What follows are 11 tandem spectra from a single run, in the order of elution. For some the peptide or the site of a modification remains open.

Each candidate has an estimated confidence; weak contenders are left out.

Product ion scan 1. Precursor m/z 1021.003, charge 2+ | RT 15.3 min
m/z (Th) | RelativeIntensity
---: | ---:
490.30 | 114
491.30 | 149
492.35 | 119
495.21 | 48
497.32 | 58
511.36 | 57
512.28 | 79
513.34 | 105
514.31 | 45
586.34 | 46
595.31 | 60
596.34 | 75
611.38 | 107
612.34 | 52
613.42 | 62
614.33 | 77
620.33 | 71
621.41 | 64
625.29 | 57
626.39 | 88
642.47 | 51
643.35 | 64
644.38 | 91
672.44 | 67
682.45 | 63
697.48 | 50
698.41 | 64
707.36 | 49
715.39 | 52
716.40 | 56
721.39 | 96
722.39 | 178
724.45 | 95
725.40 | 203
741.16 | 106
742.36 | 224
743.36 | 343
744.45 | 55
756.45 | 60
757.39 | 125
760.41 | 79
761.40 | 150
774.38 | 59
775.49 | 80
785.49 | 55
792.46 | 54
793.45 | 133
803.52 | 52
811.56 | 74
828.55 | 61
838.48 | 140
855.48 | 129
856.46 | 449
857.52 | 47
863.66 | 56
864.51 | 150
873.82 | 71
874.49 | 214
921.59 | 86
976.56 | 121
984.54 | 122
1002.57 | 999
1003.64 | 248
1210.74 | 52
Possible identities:
  ATAANTATENAQTNAPQAAPK [0.60]
  LQKDETDAVNAIYNQYR [0.10]
More than one peptide fits the precursor and some of the fragments.
Neutral mass: 2039.991 Da
Annotated peaks for the first candidate: y5-NH3 (497.32); b6-H2O (512.28); b6-NH3 or y10(2+) (513.34); y6 (611.38); y6 13C (612.34); y7 (682.45); a9 (803.52); y12 (1210.74)

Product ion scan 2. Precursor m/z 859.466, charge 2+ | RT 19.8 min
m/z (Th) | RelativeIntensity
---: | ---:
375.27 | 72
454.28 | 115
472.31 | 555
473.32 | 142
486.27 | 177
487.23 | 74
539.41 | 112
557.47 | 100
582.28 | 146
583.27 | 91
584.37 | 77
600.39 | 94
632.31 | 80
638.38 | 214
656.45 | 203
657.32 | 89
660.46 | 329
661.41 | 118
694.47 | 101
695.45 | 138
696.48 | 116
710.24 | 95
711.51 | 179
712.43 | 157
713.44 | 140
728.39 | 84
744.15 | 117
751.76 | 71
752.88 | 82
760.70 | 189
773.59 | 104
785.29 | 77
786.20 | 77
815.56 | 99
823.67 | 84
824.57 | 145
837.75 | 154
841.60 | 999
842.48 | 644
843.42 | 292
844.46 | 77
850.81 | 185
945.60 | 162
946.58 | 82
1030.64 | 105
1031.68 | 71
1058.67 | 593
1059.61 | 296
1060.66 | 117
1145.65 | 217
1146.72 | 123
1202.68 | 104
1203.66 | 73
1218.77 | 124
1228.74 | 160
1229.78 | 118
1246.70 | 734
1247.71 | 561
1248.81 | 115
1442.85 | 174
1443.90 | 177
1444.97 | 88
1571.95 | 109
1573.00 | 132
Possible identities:
  VVQNNRYAISTPVEK [0.99]
Modifications: none
Cleavages seen: 9 of 14
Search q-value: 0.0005
Protein's organism: Bacillus subtilis
Neutral mass: 1716.917 Da
Residues whose order the peaks leave open: Q3-R6, Y7-A8
Annotated peaks: y3 (375.27); y4 (472.31); y4 13C (473.32); y6 (660.46); y6 13C (661.41); b6-NH3 (694.47); b6 (711.51); y13-H2O(2+) (751.76); y13(2+) (760.70); y7 (773.59); prec-H2O(2+) (850.81); b8 (945.60); b8 13C (946.58); a9 (1030.64); b9 (1058.67); b9 13C (1059.61); b10 (1145.65); a11 (1218.77); b11-H2O (1228.74); b11-H2O 13C (1229.78); b11 (1246.70); b11 13C (1247.71); b13 (1442.85); b13 13C (1443.90); b14 (1571.95); b14 13C (1573.00)

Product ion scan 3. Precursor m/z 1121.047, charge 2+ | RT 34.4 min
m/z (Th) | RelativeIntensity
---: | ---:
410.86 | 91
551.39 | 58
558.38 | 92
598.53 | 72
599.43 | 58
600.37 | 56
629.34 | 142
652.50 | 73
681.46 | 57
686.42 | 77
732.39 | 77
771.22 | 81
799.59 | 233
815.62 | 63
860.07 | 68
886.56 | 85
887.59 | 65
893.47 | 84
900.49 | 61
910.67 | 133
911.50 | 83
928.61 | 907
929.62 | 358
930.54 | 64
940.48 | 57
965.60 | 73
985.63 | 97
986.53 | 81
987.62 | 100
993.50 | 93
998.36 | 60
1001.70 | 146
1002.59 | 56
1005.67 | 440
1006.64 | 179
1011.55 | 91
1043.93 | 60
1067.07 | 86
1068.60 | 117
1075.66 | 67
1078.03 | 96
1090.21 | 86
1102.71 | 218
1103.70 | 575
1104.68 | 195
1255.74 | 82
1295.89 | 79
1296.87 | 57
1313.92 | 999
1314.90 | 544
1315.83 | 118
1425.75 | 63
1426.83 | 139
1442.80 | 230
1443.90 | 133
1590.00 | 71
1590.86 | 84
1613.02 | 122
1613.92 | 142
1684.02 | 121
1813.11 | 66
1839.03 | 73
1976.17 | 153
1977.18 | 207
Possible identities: no peptide assigned
Neutral mass: 2240.079 Da

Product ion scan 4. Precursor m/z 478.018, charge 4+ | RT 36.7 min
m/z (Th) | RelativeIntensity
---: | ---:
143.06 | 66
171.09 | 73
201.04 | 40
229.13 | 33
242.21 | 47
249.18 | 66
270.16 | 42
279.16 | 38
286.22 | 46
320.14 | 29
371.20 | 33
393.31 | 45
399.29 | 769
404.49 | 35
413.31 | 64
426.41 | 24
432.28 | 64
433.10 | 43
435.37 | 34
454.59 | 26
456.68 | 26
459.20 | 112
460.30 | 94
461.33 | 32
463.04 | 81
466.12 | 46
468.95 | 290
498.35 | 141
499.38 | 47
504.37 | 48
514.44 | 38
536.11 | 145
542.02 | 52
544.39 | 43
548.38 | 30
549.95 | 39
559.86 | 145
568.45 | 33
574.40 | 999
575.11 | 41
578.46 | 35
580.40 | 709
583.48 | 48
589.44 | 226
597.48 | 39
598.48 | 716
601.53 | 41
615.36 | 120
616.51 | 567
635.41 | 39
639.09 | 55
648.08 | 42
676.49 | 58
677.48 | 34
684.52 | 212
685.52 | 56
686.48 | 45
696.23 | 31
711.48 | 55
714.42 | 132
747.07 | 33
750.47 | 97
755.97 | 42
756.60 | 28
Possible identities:
  GIDLSQ(+0.98)VPTGDPLGRVRK [0.85]
Modifications: deamidation on Q6
Cleavages seen: 4 of 17
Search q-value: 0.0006
Protein's organism: Bacillus subtilis
Neutral mass: 1908.043 Da
Residues whose order the peaks leave open: G1-I2, D3-L4, S5-V7, T9-K18
Annotated peaks: b2 (171.09); b4 (399.29); y10(2+) (549.95); y16(3+) (580.40); y11-H2O(2+) (589.44); y11(2+) (598.48); b6 or y5 (615.36); y6-NH3 (711.48); b7 (714.42); y14(2+) (755.97)

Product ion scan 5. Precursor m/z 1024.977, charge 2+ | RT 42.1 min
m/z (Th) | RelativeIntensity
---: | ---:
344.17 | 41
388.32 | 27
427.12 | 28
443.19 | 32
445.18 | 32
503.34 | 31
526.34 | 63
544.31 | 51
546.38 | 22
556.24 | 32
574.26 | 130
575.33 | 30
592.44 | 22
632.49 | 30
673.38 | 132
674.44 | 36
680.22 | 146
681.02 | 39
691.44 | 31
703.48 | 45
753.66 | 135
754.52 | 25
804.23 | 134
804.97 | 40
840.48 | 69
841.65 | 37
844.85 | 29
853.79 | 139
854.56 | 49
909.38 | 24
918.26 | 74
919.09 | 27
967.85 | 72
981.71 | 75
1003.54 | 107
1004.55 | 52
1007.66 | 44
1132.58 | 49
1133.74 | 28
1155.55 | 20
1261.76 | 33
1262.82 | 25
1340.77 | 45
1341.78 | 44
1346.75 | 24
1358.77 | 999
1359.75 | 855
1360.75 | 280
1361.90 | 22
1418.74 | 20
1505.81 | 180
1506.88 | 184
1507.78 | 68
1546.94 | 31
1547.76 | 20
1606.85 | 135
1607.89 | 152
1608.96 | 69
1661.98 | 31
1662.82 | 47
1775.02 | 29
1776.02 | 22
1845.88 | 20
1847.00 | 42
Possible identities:
  DVEVTFPEEYHAEDLAGK [0.99]
Modifications: none
Cleavages seen: 13 of 17
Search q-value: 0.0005
Protein's organism: Bacillus subtilis
Neutral mass: 2047.939 Da
Residues whose order the peaks leave open: D1-E3, L15-A16, G17-K18
Annotated peaks: b3 (344.17); y4 (388.32); b4 (443.19); y5 (503.34); b5-H2O (526.34); b5 (544.31); y6 (632.49); b6-H2O (673.38); b6-H2O 13C (674.44); y12(2+) (680.22); b6 (691.44); y7 (703.48); y13(2+) (753.66); y14(2+) (804.23); y8 (840.48); y8 13C (841.65); y15(2+) (853.79); y9 (1003.54); y9 13C (1004.55); y10 (1132.58); y10 13C (1133.74); y11 (1261.76); y11 13C (1262.82); y12-H2O (1340.77); y12-H2O 13C (1341.78); b11 (1346.75); y12 (1358.77); y12 13C (1359.75); y13 (1505.81); y13 13C (1506.88); y14 (1606.85); y14 13C (1607.89); b16 (1845.88)

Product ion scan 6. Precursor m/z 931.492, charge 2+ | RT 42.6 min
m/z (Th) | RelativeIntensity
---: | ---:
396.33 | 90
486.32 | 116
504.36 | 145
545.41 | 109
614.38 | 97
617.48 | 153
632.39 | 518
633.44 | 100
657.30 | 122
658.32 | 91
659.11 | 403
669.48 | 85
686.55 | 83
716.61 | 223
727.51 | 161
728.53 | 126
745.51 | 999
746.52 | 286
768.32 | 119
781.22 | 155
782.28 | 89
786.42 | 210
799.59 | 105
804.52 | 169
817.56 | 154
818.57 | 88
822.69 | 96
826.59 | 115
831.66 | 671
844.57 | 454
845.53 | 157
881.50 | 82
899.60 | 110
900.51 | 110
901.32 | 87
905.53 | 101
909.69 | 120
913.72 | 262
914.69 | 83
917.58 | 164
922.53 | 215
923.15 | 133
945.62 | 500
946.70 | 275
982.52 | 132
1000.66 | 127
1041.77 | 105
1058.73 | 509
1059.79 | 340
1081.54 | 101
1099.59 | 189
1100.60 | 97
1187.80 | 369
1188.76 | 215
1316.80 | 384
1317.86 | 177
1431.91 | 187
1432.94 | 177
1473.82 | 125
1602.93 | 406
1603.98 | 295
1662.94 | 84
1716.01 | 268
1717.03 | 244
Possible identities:
  SLTEDEELTVLSRELK [0.99]
Modifications: none
Cleavages seen: 14 of 15
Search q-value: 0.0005
Protein's organism: Bacillus subtilis
Neutral mass: 1860.969 Da
Residues whose order the peaks leave open: S1-L2
Annotated peaks: y4 (545.41); y5-H2O (614.38); y5 (632.39); y5 13C (633.44); b6-H2O (657.30); y11(2+) (659.11); y12(2+) (716.61); y6-H2O (727.51); y6 (745.51); y6 13C (746.52); y13(2+) (781.22); b7-H2O (786.42); b7 (804.52); y7-H2O (826.59); y14(2+) (831.66); y7 (844.57); y7 13C (845.53); b8 (917.58); prec-H2O(2+) (922.53); y8 (945.62); y8 13C (946.70); y9 (1058.73); y9 13C (1059.79); b10-H2O (1099.59); b10-H2O 13C (1100.60); y10 (1187.80); y10 13C (1188.76); y11 (1316.80); y11 13C (1317.86); y12 (1431.91); y12 13C (1432.94); b13 (1473.82); b14 (1602.93); b14 13C (1603.98); b15 (1716.01); b15 13C (1717.03)

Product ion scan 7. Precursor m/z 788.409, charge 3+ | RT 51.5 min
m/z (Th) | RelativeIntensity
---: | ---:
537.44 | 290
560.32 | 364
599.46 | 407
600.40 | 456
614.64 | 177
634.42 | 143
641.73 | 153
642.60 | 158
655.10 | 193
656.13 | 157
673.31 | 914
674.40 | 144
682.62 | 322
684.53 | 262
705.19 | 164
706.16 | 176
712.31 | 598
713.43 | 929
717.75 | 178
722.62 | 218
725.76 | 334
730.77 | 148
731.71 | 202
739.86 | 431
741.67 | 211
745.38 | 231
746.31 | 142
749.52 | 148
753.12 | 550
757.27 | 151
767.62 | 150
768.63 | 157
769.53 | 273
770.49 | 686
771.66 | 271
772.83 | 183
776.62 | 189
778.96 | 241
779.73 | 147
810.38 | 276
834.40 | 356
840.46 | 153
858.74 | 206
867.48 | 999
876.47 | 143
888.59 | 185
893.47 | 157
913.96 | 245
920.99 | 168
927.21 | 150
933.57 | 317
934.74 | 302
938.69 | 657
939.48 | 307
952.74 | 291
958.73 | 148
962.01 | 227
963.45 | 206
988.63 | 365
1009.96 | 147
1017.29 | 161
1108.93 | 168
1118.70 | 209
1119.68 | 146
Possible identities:
  GIPAVVFSEPELASVGYTEAQAK [0.55]
Neutral mass: 2362.205 Da
Annotated peaks: b6 (537.44); b7 (684.53); y7 (810.38); y16(2+) (840.46); y8 (867.48); y17(2+) (913.96)

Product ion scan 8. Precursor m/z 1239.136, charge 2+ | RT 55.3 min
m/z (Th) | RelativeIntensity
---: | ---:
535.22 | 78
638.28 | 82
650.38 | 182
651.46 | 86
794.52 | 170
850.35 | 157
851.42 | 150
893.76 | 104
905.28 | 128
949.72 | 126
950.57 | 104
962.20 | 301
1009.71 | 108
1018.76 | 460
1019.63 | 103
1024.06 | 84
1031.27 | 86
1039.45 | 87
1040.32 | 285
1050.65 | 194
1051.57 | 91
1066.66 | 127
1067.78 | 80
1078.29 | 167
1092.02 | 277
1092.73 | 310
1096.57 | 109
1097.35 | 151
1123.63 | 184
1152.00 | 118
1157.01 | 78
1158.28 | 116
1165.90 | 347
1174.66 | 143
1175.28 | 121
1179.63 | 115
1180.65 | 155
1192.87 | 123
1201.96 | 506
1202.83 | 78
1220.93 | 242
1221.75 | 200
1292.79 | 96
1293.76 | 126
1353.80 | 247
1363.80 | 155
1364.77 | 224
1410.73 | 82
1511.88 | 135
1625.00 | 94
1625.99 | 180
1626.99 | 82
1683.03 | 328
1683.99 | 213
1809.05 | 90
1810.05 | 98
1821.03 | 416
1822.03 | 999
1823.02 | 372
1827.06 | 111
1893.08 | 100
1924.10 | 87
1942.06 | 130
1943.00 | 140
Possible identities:
  IEGVANAPVN(+0.98)FALETVTVEYNPK selected as M+1 [0.75]
  IEGVAN(+0.98)APVNFALETVTVEYNPK selected as M+1 [0.10]
Protein's organism: Bacillus subtilis
Neutral mass: 2476.257 Da (M+1 peak)
Annotated peaks for the first candidate: y5 (650.38); y5 13C (651.46); y8 (949.72); y9 (1050.65); y9 13C (1051.57); b11-NH3 (1096.57); y10 (1179.63); y11 (1292.79); y12 (1363.80); y14 (1625.99); b18-H2O (1809.05); y16 (1822.03); y16 13C (1823.02); b18 (1827.06); y17 (1893.08)

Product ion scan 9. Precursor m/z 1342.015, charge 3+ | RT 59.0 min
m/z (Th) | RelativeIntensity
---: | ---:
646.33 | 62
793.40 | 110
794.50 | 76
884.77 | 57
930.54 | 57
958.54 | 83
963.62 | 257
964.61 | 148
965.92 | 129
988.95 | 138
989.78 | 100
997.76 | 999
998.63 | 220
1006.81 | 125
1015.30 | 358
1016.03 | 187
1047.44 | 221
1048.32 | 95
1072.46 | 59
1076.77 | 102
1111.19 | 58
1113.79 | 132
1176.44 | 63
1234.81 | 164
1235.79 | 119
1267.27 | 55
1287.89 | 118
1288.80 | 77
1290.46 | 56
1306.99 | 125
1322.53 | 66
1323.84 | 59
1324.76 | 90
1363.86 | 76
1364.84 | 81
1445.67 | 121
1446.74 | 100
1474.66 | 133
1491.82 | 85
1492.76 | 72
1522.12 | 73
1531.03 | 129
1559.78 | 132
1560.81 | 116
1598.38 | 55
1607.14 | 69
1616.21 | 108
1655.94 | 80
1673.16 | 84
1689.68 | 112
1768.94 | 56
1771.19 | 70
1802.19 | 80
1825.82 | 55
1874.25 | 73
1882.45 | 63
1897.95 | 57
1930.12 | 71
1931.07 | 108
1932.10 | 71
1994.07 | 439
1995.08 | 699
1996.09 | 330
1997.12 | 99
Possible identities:
  GQIER(+0.98)PYIGVSMLDLEQVPQ(+0.98)NYQEGTLGLFGSQLNK [0.25]
  GQ(+0.98)IERPYIGVSMLDLEQVPQ(+0.98)NYQEGTLGLFGSQLNK [0.15]
  GQIERPYIGVSMLDLEQ(+0.98)VPQ(+0.98)NYQEGTLGLFGSQLNK [0.10]
  GQIER(+0.98)PYIGVSMLDLEQVPQN(+0.98)YQEGTLGLFGSQLNK [0.05]
The peaks do not settle the modification site.
Neutral mass: 4023.023 Da
Annotated peaks for the first candidate: y6 (646.33); y7 (793.40); a8 (930.54); b8 (958.54); y9 (963.62); y9 13C (964.61); b17(2+) (965.92); y18(2+) (997.76); b18-H2O(2+) (1006.81); b18(2+) or b9 (1015.30); y19(2+) (1047.44); y10 (1076.77); y12 (1234.81); y12 13C (1235.79); b22(2+) (1267.27); y23(2+) (1290.46); y13 (1363.86); y13 13C (1364.84); b13 (1445.67); b13 13C (1446.74); b26(2+) or y14-NH3 (1474.66); y14 (1491.82); y14 13C (1492.76); b27(2+) (1531.03); b28(2+) (1559.78); b29(2+) (1616.21); b15-H2O (1655.94); b30(2+) (1689.68); y16 (1768.94); b33(2+) (1825.82); b34(2+) (1882.45); y17 (1897.95); b17 (1931.07); b17 13C (1932.10); y18 (1995.08); y18 13C (1996.09)

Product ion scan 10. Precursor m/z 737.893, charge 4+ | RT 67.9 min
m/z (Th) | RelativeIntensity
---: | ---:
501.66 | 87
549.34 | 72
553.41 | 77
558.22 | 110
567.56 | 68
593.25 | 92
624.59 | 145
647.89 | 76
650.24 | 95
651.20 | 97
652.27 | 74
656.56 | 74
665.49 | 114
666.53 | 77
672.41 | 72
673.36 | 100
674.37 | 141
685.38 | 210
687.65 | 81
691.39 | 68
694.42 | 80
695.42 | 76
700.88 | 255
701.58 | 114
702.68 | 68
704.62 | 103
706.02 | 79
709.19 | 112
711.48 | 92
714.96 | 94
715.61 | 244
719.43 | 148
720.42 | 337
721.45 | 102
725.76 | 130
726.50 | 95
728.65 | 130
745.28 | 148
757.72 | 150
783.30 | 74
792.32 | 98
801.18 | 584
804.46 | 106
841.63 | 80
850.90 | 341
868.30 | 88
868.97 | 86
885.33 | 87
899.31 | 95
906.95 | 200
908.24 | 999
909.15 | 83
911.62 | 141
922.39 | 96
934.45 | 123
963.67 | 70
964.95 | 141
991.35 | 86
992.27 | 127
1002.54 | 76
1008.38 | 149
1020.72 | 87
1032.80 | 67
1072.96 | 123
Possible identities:
  DTSRSGSIESIDVSLTDLRTVIQEVVK selected as M+1 [0.75]
  DTSRSGSIESIDVSLTDLRTVIQ(+0.98)EVVK [0.05]
Neutral mass: 2947.543 Da (M+1 peak)
Annotated peaks for the first candidate: b13(2+) or b7-NH3 (674.37); b7 (691.39); y6 or y19(3+) (715.61); y13(2+) (757.72); y14(2+) (801.18); b8 (804.46); y15(2+) (850.90); y16(2+) (908.24); b10-H2O (1002.54)

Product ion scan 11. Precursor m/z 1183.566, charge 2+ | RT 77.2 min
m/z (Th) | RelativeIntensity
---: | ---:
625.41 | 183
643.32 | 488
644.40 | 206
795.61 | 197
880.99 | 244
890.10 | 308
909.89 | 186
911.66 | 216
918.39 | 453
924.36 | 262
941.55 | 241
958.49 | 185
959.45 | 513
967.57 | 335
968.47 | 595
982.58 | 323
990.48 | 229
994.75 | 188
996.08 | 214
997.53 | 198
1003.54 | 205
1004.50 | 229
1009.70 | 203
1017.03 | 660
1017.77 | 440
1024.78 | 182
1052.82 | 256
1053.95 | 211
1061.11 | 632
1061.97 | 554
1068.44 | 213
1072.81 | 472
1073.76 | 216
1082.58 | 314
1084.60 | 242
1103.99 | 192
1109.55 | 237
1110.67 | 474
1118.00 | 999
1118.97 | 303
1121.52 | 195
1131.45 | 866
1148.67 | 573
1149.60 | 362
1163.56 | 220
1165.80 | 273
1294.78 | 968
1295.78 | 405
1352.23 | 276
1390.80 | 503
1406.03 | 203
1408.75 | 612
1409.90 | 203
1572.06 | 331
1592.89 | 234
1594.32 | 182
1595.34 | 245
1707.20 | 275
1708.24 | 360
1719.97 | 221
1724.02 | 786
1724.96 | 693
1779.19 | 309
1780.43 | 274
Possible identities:
  LEEGDVPLEQAINYFQEGMAL [0.90]
Modifications: none
Cleavages seen: 6 of 20
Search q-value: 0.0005
Protein's organism: Bacillus subtilis
Neutral mass: 2365.117 Da
Residues whose order the peaks leave open: L1-V6, P7-E9, A11-I12, F15-L21
Annotated peaks: b6-H2O (625.41); b6 (643.32); b6 13C (644.40); y7 (795.61); y8-NH3 (941.55); y8 (958.49); b9 (982.58); y9 (1072.81); y9 13C (1073.76); b10 (1110.67); b11-H2O (1163.56); b12 (1294.78); b12 13C (1295.78); b13-H2O (1390.80); b13 (1408.75); b13 13C (1409.90); b14 (1572.06); y15 (1724.02); y15 13C (1724.96)

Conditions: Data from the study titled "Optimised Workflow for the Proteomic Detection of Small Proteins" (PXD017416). The sample was prepared from Bacillus subtilis subsp. subtilis str. 168. Conditions of this sample: strain: 168 trp+; material: cells (intracellular proteins); extract: Lys-C digest; method: LTQ Orbitrap Elite, CID. The data were collected using CID fragmentation. Fragment masses are of low resolution, good to about 0.5 m/z.